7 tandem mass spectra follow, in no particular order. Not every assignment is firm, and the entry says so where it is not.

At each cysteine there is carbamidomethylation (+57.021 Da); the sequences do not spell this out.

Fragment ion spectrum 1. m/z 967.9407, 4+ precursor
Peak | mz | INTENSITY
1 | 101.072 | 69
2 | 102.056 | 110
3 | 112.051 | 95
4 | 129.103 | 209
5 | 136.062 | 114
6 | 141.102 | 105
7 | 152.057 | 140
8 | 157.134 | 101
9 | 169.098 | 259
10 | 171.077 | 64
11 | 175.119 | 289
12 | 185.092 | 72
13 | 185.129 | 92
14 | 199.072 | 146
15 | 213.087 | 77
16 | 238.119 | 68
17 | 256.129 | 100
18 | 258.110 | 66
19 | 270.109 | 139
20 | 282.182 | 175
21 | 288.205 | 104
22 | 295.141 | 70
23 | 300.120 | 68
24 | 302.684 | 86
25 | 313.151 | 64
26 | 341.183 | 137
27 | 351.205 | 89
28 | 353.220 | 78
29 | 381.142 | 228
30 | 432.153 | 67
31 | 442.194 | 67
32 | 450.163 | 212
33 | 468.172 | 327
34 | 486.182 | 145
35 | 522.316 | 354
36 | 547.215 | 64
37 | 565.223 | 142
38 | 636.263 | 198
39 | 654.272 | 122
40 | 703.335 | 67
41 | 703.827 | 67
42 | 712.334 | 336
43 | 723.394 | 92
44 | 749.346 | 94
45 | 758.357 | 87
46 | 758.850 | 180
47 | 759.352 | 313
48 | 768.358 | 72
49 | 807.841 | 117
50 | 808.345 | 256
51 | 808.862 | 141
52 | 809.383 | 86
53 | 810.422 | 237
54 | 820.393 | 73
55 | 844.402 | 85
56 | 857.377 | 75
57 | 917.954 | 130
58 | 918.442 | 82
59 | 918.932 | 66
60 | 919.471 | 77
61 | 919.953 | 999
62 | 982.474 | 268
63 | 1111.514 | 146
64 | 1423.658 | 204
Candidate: no confident match

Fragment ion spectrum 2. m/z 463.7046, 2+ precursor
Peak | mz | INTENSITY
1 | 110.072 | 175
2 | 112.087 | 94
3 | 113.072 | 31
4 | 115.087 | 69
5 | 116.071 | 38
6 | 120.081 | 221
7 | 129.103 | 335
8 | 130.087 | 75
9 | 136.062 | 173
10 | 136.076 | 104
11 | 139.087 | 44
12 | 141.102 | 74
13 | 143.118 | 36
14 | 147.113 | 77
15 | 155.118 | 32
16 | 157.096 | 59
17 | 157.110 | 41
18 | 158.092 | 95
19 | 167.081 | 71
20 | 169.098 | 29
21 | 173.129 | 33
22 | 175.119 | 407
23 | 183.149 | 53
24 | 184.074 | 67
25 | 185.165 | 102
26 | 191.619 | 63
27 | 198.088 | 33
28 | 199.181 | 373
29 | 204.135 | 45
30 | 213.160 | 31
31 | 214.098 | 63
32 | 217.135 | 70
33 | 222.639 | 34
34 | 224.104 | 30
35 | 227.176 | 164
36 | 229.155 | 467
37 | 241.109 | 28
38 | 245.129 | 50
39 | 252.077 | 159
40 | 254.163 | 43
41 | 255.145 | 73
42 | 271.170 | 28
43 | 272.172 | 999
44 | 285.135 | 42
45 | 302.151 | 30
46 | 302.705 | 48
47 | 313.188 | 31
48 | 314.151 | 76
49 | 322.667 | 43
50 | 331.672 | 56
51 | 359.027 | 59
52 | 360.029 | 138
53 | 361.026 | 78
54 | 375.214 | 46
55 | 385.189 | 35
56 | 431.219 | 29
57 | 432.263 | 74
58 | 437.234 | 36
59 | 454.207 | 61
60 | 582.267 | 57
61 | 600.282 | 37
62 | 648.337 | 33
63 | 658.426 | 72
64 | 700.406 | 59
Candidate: unidentified

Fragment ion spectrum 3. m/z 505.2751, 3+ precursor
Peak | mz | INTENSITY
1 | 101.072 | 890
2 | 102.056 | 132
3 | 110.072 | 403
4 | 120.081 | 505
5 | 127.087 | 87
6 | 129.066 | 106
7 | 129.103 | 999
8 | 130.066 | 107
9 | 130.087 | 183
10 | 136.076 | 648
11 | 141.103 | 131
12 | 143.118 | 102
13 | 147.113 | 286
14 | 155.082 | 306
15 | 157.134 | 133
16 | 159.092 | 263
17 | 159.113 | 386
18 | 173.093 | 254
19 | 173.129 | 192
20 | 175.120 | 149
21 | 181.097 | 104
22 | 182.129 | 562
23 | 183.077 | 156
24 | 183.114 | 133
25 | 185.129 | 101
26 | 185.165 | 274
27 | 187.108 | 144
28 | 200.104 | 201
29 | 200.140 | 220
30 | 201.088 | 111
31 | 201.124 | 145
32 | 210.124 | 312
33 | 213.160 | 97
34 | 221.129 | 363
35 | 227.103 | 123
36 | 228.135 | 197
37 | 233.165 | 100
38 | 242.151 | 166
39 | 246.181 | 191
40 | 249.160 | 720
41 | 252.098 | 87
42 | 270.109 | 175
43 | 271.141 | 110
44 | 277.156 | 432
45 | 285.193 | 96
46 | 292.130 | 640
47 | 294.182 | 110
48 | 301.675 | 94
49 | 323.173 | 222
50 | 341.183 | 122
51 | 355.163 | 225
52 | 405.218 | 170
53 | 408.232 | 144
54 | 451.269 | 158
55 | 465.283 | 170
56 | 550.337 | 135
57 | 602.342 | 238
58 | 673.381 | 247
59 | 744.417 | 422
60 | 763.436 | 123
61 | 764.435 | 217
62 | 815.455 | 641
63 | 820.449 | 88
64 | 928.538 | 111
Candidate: VLNRAECLNTPVK
Match confidence: 35%
Alternatives: anything else [65%]
Fragment ions: Imm-E (102.056), y1-H2O (129.103), y1-NH3 (130.087), y1 (147.113), a2 (185.165), b2 (213.160), b4 2+ (242.151), y2 (246.181)

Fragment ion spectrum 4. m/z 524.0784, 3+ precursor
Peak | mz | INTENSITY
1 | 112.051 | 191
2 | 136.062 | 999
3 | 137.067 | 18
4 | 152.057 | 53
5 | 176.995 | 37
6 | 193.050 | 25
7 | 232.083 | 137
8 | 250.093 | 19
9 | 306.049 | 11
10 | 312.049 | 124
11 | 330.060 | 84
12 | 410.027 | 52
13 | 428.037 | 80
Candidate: no confident match

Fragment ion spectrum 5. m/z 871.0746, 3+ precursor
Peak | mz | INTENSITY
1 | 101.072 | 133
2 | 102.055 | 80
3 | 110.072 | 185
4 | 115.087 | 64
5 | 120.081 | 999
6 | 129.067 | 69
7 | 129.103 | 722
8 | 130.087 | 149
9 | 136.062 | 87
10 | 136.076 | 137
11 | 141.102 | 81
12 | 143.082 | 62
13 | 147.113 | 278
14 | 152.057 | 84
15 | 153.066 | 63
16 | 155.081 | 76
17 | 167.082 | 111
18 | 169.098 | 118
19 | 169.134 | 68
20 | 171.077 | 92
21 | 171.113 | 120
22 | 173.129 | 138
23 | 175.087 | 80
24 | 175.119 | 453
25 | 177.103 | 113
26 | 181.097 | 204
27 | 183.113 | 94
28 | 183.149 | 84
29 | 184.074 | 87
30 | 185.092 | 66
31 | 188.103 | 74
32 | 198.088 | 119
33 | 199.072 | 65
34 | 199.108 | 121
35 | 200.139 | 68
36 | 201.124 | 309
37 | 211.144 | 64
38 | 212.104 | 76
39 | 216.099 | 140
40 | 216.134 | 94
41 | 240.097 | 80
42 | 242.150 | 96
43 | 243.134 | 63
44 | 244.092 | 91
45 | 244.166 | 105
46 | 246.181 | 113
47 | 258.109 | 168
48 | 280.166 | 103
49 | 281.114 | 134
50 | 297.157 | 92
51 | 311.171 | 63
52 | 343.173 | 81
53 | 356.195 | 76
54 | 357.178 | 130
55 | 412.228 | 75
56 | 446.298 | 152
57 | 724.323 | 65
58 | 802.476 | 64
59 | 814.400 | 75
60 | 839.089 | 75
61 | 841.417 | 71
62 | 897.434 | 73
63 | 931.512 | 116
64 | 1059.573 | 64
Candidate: unassigned

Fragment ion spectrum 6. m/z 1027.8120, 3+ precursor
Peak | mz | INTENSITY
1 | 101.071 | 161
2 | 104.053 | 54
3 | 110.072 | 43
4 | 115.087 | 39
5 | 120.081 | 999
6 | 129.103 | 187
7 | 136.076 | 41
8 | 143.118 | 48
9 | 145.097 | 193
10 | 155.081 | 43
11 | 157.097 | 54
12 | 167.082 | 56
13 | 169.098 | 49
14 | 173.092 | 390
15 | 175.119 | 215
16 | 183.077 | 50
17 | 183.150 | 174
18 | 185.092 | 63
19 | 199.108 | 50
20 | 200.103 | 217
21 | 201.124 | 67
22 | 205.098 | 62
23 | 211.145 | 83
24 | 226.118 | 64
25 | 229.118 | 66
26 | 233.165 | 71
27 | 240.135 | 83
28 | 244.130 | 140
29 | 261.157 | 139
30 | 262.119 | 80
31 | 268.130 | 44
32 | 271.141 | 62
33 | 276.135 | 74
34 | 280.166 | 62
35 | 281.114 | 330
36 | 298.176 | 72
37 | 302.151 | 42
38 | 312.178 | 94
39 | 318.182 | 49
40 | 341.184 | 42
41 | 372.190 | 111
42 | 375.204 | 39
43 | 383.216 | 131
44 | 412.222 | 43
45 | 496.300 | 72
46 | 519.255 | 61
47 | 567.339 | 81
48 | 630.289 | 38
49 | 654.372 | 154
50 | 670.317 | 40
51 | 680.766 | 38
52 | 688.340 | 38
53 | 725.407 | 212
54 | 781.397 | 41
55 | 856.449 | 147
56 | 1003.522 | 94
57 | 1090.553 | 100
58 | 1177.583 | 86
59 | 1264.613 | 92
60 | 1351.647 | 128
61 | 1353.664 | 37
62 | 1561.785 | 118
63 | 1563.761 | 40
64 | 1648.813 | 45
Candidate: none found

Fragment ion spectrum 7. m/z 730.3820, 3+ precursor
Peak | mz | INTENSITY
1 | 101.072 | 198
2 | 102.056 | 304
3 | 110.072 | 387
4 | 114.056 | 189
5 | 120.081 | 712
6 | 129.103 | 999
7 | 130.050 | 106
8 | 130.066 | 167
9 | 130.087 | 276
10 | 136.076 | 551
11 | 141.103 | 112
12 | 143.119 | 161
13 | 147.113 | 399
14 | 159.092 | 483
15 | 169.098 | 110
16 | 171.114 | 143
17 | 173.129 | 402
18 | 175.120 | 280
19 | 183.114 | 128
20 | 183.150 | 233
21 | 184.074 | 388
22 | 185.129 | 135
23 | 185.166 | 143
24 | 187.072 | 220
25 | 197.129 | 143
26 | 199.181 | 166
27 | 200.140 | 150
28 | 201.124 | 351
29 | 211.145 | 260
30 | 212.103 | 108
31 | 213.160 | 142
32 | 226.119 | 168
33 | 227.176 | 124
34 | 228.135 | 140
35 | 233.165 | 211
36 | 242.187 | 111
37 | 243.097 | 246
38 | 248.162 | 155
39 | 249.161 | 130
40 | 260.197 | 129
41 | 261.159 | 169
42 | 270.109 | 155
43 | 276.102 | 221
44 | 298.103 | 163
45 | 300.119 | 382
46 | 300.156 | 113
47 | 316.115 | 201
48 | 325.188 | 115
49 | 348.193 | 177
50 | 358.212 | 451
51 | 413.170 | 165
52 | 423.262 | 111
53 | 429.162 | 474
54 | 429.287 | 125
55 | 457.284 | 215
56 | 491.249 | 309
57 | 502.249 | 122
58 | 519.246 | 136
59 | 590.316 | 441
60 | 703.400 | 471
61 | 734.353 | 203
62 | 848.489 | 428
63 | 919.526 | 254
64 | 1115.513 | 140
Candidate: unknown

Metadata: Species sampled: Neurospora crassa. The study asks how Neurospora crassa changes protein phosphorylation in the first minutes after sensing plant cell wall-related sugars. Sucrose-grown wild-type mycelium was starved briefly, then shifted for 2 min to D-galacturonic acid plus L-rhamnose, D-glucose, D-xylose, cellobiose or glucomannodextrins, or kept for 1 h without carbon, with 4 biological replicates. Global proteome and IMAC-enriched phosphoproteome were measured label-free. Mycelia lysed, reduced, alkylated, trypsin digested, C18 desalted; 200 µg peptides enriched for phosphopeptides by Fe3+-NTA IMAC; label-free LC-MS/MS on Q Exactive (HF) for global and phospho-proteome. The protein sample was treated with trypsin for digestion.